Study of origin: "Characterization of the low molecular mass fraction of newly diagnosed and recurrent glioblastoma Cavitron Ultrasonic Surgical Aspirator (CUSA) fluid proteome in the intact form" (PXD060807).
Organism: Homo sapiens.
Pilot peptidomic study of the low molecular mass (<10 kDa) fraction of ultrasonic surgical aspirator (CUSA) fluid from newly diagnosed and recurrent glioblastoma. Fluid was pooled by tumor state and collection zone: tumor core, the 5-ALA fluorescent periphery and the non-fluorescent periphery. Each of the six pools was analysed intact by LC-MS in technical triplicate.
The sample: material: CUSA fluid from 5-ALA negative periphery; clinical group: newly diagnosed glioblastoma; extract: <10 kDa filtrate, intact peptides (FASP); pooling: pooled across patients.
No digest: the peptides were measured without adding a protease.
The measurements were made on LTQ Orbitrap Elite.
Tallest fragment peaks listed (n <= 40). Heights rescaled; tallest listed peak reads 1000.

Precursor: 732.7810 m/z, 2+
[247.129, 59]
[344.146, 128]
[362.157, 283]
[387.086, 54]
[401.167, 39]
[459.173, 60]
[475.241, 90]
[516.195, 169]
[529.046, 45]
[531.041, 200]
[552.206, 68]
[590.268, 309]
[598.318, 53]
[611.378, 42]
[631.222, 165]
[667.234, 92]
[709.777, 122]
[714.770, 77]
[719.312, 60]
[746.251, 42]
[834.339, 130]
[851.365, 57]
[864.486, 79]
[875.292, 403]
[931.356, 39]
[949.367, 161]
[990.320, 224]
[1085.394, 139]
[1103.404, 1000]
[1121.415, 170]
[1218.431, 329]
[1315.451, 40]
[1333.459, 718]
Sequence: DDIGDDDEDIDDI - 99%
Modified residues: none; Formula: C57H85N13O32; Monoisotopic mass: 1463.5424 Da; Share of listed intensity explained: 84%; Order taken from the database: D1-I3
Ion assignments:
- y_2, 247.129
- y_3, 362.157
- y_4, 475.241
- y_5, 590.268
- y_6, 719.312
- y_7, 834.339
- y_8, 949.367
- y_10, 1121.415
- b_3, 344.146
- b_4, 401.167
- b_5, 516.195
- b_6, 631.222
- b_7, 746.251
- b_8, 875.292
- b_9, 990.320
- b_10, 1103.404
- b_11, 1218.431
- b_12, 1333.459
- y_8-H2O, 931.356
- b_10-H2O, 1085.394
- b_12-H2O, 1315.451
- internal-DIDD, 459.173